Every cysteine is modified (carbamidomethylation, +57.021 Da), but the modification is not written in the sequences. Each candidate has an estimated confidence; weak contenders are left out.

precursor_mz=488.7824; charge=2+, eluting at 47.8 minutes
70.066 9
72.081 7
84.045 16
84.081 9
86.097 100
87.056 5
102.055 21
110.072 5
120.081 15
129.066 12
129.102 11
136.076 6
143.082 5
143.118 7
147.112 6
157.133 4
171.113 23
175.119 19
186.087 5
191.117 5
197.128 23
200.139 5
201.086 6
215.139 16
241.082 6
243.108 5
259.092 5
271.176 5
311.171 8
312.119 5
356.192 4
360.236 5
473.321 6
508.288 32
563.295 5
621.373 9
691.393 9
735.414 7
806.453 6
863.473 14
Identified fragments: no ion series assigned
Matches: no confident match
Precursor neutral mass: 975.550 Da

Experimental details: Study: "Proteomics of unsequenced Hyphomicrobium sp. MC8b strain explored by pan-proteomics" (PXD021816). Biological source: Hyphomicrobium sp. MC8b. For digestion, trypsin was used. Spectrometer: Q Exactive HF.